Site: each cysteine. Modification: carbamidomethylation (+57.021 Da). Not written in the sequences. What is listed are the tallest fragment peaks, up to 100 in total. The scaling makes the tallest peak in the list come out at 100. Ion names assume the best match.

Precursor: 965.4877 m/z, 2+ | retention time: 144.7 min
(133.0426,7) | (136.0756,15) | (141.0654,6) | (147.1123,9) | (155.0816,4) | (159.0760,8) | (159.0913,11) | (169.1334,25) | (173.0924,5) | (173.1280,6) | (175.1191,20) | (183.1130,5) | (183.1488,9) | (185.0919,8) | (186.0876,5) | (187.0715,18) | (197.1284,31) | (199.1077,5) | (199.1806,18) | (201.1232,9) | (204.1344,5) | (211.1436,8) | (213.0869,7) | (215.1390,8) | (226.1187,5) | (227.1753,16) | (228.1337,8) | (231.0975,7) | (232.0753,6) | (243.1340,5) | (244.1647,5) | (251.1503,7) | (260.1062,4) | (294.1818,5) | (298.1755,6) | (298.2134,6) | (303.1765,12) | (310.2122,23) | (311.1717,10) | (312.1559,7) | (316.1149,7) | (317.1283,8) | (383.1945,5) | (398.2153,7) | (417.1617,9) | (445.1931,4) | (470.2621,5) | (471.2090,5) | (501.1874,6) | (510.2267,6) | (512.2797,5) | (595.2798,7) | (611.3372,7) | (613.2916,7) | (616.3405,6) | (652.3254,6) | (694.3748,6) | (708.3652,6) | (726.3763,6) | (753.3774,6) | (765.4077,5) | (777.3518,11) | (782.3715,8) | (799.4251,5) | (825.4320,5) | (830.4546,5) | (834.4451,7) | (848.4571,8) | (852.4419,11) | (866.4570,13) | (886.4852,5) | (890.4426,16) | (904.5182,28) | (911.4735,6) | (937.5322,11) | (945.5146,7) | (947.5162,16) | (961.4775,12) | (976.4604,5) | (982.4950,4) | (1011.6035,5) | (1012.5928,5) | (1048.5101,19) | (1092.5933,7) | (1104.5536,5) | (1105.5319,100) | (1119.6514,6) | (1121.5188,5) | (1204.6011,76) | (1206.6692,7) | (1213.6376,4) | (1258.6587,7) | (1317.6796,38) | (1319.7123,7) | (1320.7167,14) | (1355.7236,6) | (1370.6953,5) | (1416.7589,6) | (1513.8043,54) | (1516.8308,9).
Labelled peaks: 175.1191 (y(1)) | 777.3518 (y(6)) | 890.4426 (y(7)) | 961.4775 (y(8)) | 1048.5101 (y(9)) | 1105.5319 (y(10)) | 1204.6011 (y(11)) | 1317.6796 (y(12)) | 1416.7589 (y(13)) | 1513.8043 (y(14)) | 187.0715 (b(2)) | 316.1149 (b(3)) | 417.1617 (b(4)) | 825.4320 (b(8)) | 799.4251 (y(15)-NH3++) | 159.0760 (a(2)) | 298.1755 (int(TPV)) | 310.2122 (int(PVI)) | 133.0426 (imm C(cam))
Call: GEETPVIVGSALCALEQ[Deamidated]R - 60%; or something unlisted - 40%
Precursor neutral mass: 1928.961 Da

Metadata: This one is from Mus musculus. Recorded for this sample: genotype: wild type. Cleavage enzyme: trypsin. Note that the data were acquired on Q Exactive Plus with HCD fragmentation.